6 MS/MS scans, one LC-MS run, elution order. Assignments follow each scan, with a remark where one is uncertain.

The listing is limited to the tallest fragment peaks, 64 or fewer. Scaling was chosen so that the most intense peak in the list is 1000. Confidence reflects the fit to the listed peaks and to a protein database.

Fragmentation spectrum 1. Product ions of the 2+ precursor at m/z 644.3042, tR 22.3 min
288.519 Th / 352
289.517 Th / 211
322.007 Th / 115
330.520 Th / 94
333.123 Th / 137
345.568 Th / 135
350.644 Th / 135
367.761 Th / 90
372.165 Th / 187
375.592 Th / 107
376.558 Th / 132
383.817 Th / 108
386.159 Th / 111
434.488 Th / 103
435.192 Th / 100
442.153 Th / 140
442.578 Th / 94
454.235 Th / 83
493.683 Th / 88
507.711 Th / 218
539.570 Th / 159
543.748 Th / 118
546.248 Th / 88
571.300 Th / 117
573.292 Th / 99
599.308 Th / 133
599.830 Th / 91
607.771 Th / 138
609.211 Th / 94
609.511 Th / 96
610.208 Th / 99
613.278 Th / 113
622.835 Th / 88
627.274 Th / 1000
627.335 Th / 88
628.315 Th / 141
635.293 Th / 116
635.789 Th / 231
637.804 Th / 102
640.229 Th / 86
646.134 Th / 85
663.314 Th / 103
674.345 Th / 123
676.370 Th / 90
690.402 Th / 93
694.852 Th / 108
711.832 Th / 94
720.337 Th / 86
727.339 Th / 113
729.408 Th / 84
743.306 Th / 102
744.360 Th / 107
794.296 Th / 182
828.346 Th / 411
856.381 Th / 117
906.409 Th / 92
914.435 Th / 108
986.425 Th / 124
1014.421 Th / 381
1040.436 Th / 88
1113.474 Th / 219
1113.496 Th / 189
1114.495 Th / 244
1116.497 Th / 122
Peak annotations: y8+ 914.435; b6++ 350.644; b7+ +Q 828.346; b8+ +W 1014.421; b8++ 507.711; b9+ +V 1113.496; y4-NH3+ 571.300; y5-NH3+ 628.315; a8+ 986.425; precursor-H2O++ 635.293; precursor-NH3++ 635.789; internal GQW 372.165; b9+ iso1 1114.495
Putative peptide: (+57.02)-RC(+57.02)GPDGQWVR (prob. 35%) / RC(+57.02)GPD(+57.02)GQWVR (prob. 25%)
Positional isomers that this scan does not fully resolve.
Neutral mass: 1286.594 Da

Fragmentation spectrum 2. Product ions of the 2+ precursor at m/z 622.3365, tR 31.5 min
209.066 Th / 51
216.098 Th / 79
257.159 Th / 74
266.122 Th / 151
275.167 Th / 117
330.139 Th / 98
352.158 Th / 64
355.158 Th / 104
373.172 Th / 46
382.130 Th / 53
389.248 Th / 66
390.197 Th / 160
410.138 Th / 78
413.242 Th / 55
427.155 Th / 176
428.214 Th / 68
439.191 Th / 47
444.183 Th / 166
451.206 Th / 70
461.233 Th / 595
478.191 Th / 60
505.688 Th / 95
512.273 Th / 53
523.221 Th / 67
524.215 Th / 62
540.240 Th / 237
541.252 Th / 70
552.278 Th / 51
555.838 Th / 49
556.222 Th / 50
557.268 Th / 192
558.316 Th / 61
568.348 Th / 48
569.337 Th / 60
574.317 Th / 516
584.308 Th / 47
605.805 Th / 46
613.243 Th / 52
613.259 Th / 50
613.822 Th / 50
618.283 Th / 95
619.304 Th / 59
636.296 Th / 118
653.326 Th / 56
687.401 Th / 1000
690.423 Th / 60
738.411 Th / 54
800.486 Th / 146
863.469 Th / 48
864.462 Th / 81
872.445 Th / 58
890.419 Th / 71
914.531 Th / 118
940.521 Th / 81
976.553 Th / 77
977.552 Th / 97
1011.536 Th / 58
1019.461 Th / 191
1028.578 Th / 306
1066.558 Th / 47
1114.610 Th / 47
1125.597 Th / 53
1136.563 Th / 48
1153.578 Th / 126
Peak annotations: y2+ +QK 275.167; y3+ +D 390.197; y4+ +A 461.233; y5+ +L 574.317; y6+ +L 687.401; y7+ +L 800.486; y8+ +N 914.531; y9+ +N 1028.578; b2+ +TN 216.098; b3+ +N 330.139; b4+ +N 444.183; b5+ +L 557.268; y2-H2O+ 257.159; y3-NH3+ 373.172; y9-NH3+ 1011.536; y10-NH3+ 1125.597; b4-NH3+ 427.155; b5-NH3+ 540.240; b6-NH3+ 653.326; precursor-NH3++ 613.822; internal LLAD 413.242; internal LADQ 428.214
Putative peptide: TNNNLLLADQK (prob. 99%)
Molecular formula: C52H90N16O19
Bond coverage: 8 of 10
Protein match: Unconventional myosin-Ib (MYO1B, O43795)
Organism: Homo sapiens
Neutral mass: 1242.658 Da

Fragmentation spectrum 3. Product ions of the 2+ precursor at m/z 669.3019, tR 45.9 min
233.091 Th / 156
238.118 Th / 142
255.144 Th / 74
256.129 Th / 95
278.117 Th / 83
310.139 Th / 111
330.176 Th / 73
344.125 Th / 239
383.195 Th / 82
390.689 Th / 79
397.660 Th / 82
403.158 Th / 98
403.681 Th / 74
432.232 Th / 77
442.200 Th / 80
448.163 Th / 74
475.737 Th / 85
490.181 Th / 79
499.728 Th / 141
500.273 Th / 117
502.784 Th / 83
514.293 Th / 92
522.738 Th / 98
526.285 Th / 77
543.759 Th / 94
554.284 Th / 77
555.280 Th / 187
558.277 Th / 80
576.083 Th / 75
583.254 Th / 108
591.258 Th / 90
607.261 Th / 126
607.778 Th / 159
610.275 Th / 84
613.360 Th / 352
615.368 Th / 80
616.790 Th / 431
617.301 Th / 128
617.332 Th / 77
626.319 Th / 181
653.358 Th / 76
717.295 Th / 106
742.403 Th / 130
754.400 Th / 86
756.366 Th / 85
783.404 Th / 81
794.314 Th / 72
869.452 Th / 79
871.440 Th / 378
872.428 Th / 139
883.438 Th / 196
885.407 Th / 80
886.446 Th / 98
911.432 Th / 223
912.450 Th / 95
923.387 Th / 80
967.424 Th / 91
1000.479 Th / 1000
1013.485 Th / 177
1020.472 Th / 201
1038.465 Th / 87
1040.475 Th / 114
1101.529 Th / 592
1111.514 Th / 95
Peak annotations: y2+ +YQ 310.139; y4+ +LC(+57.02) 583.254; b4+ 442.200; b5+ +L 555.280; b6+ +A 626.319
Putative peptide: ESPQLAELC(+57.02)YQ (prob. 55%)
Neutral mass: 1336.589 Da

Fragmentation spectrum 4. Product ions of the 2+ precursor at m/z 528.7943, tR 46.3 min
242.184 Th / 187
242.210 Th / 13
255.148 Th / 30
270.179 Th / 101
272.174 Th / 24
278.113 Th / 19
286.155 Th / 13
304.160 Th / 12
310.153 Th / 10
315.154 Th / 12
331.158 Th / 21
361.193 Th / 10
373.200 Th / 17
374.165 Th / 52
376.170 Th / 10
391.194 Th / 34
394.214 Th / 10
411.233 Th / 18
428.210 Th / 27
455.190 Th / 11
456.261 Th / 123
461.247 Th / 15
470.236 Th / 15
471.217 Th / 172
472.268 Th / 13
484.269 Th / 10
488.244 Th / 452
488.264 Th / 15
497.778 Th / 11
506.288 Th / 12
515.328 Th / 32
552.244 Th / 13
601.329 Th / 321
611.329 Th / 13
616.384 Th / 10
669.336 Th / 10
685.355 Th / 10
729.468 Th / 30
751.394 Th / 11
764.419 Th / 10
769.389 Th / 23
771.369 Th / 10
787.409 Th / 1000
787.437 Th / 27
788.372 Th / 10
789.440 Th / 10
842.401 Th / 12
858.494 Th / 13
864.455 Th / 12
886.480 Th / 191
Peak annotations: y2+ +ER 304.160; y3+ +S 391.194; y4+ +P 488.244; y5+ +I 601.329; y6+ +W 787.409; y6++ 394.214; y7+ +V 886.480; b2+ +(+57.02)-LV 270.179; b3+ +W 456.261; y2-H2O+ 286.155; y3-NH3+ 374.165; y4-H2O+ 470.236; y4-NH3+ 471.217; y6-H2O+ 769.389; b7-H2O+ 864.455; a2+ 242.184
Putative peptide: (+57.02)-LVWIPSER (prob. 90%)
Molecular formula: C49H77N13O13
Bond coverage: 6 of 7
Protein match: Myosin-10 (MYH10, P35580)
Organism: Homo sapiens
Neutral mass: 1055.574 Da

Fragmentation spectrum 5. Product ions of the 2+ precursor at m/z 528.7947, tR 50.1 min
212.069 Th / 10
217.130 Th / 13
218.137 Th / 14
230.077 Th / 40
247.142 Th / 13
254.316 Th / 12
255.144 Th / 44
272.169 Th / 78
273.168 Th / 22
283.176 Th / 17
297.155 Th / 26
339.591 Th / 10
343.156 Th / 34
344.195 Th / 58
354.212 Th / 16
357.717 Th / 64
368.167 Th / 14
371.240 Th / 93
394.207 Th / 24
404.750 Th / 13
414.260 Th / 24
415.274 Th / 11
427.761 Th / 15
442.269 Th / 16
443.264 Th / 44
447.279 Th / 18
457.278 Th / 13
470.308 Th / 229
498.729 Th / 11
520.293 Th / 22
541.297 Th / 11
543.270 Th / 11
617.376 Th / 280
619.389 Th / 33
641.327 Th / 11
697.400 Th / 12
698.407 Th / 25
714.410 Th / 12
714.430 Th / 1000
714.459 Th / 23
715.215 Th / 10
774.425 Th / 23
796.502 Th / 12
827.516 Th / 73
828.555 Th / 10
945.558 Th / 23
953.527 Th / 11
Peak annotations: y2+ +PR 272.169; y3+ +V 371.240; y4+ +V 470.308; y5+ +F 617.376; y6+ +P 714.430; y6++ 357.717; y7+ +L 827.516; y7++ 414.260; b2+ +(+57.02)-GD 230.077; b3+ +L 343.156; y2-NH3+ 255.144; y3-NH3+ 354.212; y6-NH3+ 697.400; b2-H2O+ 212.069; internal FV 247.142; internal PFV 344.195; internal PFVV 443.264; internal LPFV 457.278
Putative peptide: (+57.02)-GDLPFVVPR (prob. 70%)
Neutral mass: 1055.575 Da

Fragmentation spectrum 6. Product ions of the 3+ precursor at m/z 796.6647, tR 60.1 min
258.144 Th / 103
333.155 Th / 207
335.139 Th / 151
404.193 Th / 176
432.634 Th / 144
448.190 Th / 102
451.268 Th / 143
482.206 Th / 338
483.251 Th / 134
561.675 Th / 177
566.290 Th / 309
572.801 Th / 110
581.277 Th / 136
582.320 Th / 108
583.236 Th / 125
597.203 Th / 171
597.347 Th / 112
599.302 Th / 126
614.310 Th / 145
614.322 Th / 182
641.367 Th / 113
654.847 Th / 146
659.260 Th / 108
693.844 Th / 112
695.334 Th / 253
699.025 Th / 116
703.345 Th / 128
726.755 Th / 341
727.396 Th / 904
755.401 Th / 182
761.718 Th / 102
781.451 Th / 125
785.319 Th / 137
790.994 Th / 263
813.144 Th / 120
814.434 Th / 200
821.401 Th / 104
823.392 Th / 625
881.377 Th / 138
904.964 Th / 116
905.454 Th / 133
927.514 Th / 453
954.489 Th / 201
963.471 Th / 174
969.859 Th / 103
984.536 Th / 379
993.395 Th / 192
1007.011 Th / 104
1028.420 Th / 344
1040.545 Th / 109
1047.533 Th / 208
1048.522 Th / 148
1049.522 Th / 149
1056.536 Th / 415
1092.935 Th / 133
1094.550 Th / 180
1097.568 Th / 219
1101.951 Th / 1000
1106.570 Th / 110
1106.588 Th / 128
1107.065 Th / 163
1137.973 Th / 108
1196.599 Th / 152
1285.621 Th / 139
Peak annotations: y3+ +YLR 451.268; y4+ +D 566.290; y5+ +E 695.334; y6+ +Q 823.392; y9+ +GTI 1094.550; y17++ 1028.420; y18++ +F 1101.951; b3+ +NAF 333.155; b4+ +A 404.193; y18-H2O++ 1092.935; precursor-NH3+++ 790.994
Putative peptide: NAFAC(+57.02)FDEEATGTIQEDYLR, carrying a calcium ion in place of two protons (+37.947 Da) at an undetermined site (prob. 40%)
Neutral mass: 2386.972 Da

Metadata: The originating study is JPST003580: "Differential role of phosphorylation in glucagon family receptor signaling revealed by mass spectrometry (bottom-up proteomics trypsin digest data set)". Source organism: Homo sapiens. Experimental condition: strain: FreeStyle 293-F; material: cells; treatment: vehicle (DMSO); time: 10 min. Proteins were cut into peptides with trypsin.